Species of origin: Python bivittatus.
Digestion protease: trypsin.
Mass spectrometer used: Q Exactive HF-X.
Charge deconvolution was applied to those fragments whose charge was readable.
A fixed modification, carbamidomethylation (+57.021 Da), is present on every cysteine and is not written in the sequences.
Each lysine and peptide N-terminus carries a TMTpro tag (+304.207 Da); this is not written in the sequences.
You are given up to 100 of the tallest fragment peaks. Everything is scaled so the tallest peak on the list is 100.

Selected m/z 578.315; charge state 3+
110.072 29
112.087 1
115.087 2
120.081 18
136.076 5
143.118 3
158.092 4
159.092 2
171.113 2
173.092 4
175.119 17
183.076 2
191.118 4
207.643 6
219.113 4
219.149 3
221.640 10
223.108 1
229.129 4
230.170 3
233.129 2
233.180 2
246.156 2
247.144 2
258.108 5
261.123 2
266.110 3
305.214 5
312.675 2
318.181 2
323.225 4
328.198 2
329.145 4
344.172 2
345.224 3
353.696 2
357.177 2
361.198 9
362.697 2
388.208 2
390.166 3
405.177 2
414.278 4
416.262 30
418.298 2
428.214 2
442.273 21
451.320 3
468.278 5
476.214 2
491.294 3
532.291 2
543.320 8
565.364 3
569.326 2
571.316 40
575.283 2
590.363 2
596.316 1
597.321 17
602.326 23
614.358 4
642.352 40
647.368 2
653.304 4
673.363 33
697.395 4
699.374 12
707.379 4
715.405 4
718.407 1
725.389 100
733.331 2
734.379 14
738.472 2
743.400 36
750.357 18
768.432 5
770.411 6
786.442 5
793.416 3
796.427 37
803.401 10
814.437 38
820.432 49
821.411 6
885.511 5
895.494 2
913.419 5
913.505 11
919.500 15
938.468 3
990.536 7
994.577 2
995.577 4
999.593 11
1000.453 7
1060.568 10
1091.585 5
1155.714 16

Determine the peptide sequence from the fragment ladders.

Precursor record: m/z 578.315 | charge 3+ | neutral mass 1731.923 Da.

The y series goes from the C-terminus, and its starting value is water plus a proton (19.018):
y1 175.119: +156.101 = R
y2 246.156: +71.037 = A
y3 345.224: +99.068 = V
y4 416.262: +71.038 = A
y ion 602.326: +186.064 = a gap (could be W, or A + D, or E + G, in either order)
y ion 673.363: +71.037 = A
y ion 820.432: +147.069 = F
y ion 919.500: +99.068 = V
y ion 990.536: +71.036 = A
y ion 1091.585: +101.049 = T
Interval from the last y ion to the full peptide (MH+): 641.35 = a stretch of undetermined residues

b ions read from the N-terminal end; the starting point is a proton (1.007):
b1 442.273: +441.266 = H with the terminal +304.21
b2 571.316: +129.043 = E
b3 642.352: +71.036 = A
b4 743.400: +101.048 = T
b5 814.437: +71.037 = A
b6 913.505: +99.068 = V
b7 1060.568: +147.063 = F

What the steps support is HEATAVFA[gap 186.064]AVAR; they leave the rest open.

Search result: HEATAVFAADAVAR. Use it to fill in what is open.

186.064 Da is AD, whose residues add up to 186.064.
The peptide's calculated mass is 1731.923 Da.

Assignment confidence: 0.99
Explained peaks:
| m/z | ion |
|---|---|
| 110.072 | imm H |
| 112.087 | imm R-17 |
| 120.081 | imm F |
| 143.118 | int. AV-28 |
| 158.092 | y1-17 |
| 171.113 | int. AV |
| 173.092 | int. AT |
| 175.119 | y1 |
| 191.118 | int. FA-28 |
| 219.113 | int. FA |
| 219.149 | int. VF-28 |
| 221.640 | b1^2+ |
| 229.129 | y2-17 |
| 246.156 | y2 |
| 247.144 | int. VF |
| 258.108 | int. AAD |
| 305.214 | cleaved tag |
| 312.675 | b3-18^2+ |
| 318.181 | int. AVF |
| 328.198 | y3-17 |
| 329.145 | int. AADA |
| 345.224 | y3 |
| 357.177 | int. ADAV |
| 405.177 | int. FAAD |
| 414.278 | a1 |
| 416.262 | y4 |
| 442.273 | b1 |
| 543.320 | a2 |
| 571.316 | b2 |
| 602.326 | y6 |
| 614.358 | a3 |
| 642.352 | b3 |
| 673.363 | y7 |
| 715.405 | a4 |
| 725.389 | b4-18 |
| 743.400 | b4 |
| 786.442 | a5 |
| 796.427 | b5-18 |
| 803.401 | y8-17 |
| 814.437 | b5 |
| 820.432 | y8 |
| 885.511 | a6 |
| 895.494 | b6-18 |
| 913.505 | b6 |
| 919.500 | y9 |
| 990.536 | y10 |
| 1060.568 | b7 |
| 1091.585 | y11 |